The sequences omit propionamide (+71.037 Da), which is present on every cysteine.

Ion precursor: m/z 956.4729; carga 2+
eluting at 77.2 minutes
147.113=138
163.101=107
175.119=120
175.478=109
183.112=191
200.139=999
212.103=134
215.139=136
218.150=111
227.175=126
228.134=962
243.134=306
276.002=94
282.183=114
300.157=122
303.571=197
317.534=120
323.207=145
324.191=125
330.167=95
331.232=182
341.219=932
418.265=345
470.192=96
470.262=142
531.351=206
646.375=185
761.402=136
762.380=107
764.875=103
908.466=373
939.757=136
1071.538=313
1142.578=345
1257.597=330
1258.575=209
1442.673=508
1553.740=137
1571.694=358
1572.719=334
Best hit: NLLEGQDAYFN(+0.98)DLSLAK
Certainty: confident, 99%
Molecular formula: C85H130N20O30 | Calculated monoisotopic mass: 1910.9262 Da | Intensity explained: 76% | Cleavages seen: 14 of 16 | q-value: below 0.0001 | Protein match: Keratin, type I cytoskeletal 19 (KRT19, P08728) | Protein's organism: Bos taurus | Measured neutral mass: 1910.931 Da
Annotation: 147.113 (y1 +K), 218.150 (y2 +A), 331.232 (y3 +L), 418.265 (y4 +S), 531.351 (y5 +L), 646.375 (y6 +D), 761.402 (y7 +N(+0.98)), 908.466 (y8 +F), 1071.538 (y9 +Y), 1142.578 (y10 +A), 1257.597 (y11 +D), 1442.673 (y13 +GQ), 1571.694 (y14 +E), 228.134 (b2 +NL), 341.219 (b3 +L), 470.262 (b4 +E), 323.207 (b3-H2O), 324.191 (b3-NH3), 200.139 (a2), 215.139 (int. LE-CO), 227.175 (int. LL), 243.134 (int. LE), 300.157 (int. LEG)

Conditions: The sample was taken from Bos taurus. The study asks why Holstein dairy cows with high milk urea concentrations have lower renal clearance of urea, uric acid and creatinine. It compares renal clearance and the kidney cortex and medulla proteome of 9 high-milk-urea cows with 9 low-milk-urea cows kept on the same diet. The sample: strain: German Holstein; material: kidney cortex and medulla; medium: total mixed ration, 15% crude protein. Proteolysis was carried out with trypsin. Note that the instrument was Q Exactive HF.